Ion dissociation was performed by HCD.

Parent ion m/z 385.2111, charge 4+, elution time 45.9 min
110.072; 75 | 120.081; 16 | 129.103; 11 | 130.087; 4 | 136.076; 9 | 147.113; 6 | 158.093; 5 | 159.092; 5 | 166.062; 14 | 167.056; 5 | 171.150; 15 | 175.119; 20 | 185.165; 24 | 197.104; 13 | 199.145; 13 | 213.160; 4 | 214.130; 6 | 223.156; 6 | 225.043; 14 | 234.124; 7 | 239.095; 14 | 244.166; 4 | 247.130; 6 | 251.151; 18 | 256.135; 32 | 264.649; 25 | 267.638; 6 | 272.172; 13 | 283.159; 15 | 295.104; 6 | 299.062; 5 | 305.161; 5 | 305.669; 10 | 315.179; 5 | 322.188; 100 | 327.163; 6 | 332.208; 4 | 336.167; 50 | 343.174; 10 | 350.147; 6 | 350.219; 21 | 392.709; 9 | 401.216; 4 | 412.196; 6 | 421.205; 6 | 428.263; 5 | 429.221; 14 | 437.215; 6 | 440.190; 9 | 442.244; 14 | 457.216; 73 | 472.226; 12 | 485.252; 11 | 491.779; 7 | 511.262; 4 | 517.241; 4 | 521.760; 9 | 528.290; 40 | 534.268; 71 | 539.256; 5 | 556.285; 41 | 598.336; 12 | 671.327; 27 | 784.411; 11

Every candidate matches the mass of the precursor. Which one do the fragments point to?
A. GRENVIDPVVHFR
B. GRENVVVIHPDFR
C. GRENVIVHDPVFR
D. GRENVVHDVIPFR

Pick B, GRENVVVIHPDFR. The counts of b and y ions that match are 9 for A, 16 for B, 9 for C and 10 for D.

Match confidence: 0.99
Annotated peaks:
322.188: y2+
110.072: imm(H)
457.216: b4+
534.268: y4+
336.167: y5++
556.285: b5+
528.290: a5+
671.327: y5+
185.165: int. VI-CO
350.219: int. VIH
175.119: y1+
251.151: int. IH
120.081: imm(F)
171.150: int. VV-CO
442.244: y7++
429.221: a4+
199.145: int. VV
197.104: b2-NH3+
598.336: y10++
784.411: y6+
343.174: b3+
392.709: y6++
440.190: b4-NH3+
491.779: y8++
214.130: b2+
327.163: y5-H2O++
437.215: y3+
350.147: int. HPD
267.638: y4++
223.156: int. IH-CO
305.161: y2-NH3+
158.093: y1-NH3+
539.256: b5-NH3+
315.179: a3+
517.241: y4-NH3+
213.160: int. VI